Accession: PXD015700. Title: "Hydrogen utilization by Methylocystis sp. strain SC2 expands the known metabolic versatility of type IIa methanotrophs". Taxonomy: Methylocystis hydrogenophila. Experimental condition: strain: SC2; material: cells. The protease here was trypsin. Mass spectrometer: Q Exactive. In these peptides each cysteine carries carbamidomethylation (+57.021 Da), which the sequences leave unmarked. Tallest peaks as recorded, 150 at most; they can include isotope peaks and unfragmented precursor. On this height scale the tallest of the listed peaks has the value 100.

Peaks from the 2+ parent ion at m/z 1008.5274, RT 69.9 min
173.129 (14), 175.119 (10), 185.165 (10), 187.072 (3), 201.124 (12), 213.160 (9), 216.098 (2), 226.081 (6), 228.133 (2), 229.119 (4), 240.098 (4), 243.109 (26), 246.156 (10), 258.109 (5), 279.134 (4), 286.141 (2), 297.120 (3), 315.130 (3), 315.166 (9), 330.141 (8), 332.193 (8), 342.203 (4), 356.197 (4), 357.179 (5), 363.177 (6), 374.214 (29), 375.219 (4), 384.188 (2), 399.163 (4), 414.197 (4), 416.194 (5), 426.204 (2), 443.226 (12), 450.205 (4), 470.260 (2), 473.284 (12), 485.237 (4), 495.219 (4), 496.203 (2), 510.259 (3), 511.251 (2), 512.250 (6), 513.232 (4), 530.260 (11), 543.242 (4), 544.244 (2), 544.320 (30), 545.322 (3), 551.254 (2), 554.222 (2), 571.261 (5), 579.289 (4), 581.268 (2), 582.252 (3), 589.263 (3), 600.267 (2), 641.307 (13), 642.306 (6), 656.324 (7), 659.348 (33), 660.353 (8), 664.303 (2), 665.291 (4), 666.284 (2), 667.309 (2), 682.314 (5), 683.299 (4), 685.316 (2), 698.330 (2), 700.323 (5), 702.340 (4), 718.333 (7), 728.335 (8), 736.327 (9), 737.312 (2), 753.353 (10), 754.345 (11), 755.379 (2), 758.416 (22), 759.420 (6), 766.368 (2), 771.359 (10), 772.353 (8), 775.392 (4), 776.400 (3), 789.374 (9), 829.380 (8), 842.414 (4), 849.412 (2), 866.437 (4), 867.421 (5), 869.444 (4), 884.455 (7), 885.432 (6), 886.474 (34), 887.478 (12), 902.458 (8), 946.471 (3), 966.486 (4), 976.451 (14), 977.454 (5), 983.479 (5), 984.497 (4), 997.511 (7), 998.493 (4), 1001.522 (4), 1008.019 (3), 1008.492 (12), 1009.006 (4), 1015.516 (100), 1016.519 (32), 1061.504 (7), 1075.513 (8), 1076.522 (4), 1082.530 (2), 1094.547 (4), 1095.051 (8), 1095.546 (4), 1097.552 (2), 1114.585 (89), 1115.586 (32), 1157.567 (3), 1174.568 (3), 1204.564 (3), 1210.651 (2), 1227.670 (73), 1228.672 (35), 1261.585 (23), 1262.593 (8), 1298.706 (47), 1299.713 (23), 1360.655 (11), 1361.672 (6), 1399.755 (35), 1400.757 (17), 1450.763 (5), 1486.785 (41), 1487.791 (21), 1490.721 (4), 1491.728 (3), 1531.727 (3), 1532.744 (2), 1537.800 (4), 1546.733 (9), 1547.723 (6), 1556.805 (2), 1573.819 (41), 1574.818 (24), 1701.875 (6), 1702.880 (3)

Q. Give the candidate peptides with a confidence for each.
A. SLNQSSTALVEQVDAVQAR
Chance of being right: 0.90

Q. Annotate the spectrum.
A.
1015.516 → y(9)
1114.585 → y(10)
1227.670 → y(11)
1298.706 → y(12)
1573.819 → y(15)
1486.785 → y(14)
1399.755 → y(13)
1228.672 → y(11) iso1
886.474 → y(8)
659.348 → y(6)
1115.586 → y(10) iso1
1016.519 → y(9) iso1
544.320 → y(5)
374.214 → y(3)
243.109 → int(NQ)
1574.818 → y(15) iso1
1299.713 → y(12) iso1
758.416 → y(7)
1487.791 → y(14) iso1
1400.757 → y(13) iso1
173.129 → a(2)
201.124 → b(2)
443.226 → b(4)
887.478 → y(8) iso1
473.284 → y(4)
530.260 → b(5)
175.119 → y(1)
246.156 → y(2)
185.165 → int(LV-CO)
771.359 → b(8)-H2O
789.374 → b(8)
213.160 → int(LV)
315.166 → b(3)
902.458 → b(9)
660.353 → y(6) iso1
330.141 → int(NQS)
997.511 → y(9)-H2O
718.333 → b(7)
884.455 → b(9)-H2O
885.432 → b(9)-NH3
1701.875 → y(16)
512.250 → b(5)-H2O
759.420 → y(7) iso1
700.323 → b(7)-H2O
258.109 → int(EQ)
357.179 → int(VEQ)
1001.522 → b(10)
869.444 → y(8)-NH3
229.119 → int(VE)
513.232 → b(5)-NH3
984.497 → b(10)-NH3
240.098 → int(EQ-H2O)
998.493 → y(9)-NH3
342.203 → int(LVE)
375.219 → y(3) iso1
414.197 → int(QVDA)
545.322 → y(5) iso1
187.072 → int(DA)
1702.880 → y(16) iso1
216.098 → int(QS)
1556.805 → y(15)-NH3
470.260 → int(LVEQ)
228.133 → int(LN)
1097.552 → y(10)-NH3
286.141 → int(VDA)
600.267 → b(6)-NH3
1210.651 → y(11)-NH3

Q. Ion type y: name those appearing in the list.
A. y1, y2, y3, y4, y5, y6, y7, y8, y9, y10, y11, y12, y13, y14, y15 and y16.

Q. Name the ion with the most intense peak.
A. The signal at m/z 1015.516 is annotated y(9): the last 9 residues (EQVDAVQAR), charge 1+.

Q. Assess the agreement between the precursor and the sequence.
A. m/z (calc) = 1008.5214; error = +5.9 ppm.